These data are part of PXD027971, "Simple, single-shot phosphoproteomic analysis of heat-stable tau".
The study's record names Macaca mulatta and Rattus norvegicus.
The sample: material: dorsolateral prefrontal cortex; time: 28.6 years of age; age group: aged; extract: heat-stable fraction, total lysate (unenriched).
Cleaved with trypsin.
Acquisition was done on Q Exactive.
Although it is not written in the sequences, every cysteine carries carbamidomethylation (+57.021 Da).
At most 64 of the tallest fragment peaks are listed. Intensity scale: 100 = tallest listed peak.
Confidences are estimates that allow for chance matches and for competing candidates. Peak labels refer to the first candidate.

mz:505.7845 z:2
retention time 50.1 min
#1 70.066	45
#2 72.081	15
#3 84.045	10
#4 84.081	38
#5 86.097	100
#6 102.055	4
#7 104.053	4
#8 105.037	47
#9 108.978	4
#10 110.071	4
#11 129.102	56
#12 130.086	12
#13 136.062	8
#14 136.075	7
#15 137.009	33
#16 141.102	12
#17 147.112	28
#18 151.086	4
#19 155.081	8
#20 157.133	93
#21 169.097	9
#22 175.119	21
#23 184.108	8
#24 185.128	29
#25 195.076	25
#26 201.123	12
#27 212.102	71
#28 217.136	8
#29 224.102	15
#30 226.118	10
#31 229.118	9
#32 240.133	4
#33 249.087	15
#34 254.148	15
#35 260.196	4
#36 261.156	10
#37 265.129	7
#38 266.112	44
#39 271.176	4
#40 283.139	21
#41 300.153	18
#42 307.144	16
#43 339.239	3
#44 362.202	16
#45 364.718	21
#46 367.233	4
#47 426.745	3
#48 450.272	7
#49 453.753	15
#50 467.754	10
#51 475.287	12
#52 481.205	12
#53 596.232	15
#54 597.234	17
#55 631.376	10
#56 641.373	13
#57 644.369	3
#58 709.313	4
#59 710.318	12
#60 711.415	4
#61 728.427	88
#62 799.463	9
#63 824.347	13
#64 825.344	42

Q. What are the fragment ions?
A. 70.066: imm(P) | 72.081: imm(V) | 84.081: imm(K-NH3) | 86.097: imm(L/I) | 129.102: y1-H2O | 130.086: y1-NH3 | 141.102: internal-PA-CO | 147.112: y1 | 155.081: internal-PG | 169.097: internal-PA | 184.108: a2 | 195.076: b2-NH3 | 212.102: b2 | 226.118: internal-APG | 254.148: internal-PGV | 261.156: y2 | 265.129: b3-H2O | 266.112: b3-NH3 | 283.139: b3 | 362.202: y3 | 364.718: y7²⁺ | 367.233: internal-PGVL | 475.287: y4 | 631.376: y6 | 728.427: y7 | 799.463: y8

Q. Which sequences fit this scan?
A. NPAPGVLTNK
Confidence: near certain, 99%
Likely interfering peptide: ALDLDSSCK, 2+, precursor 504.74. Ions: 185.128: b2 | 300.153: b3 | 307.144: y2 | 481.205: y4 | 596.232: y5 | 709.313: y6 | 824.347: y7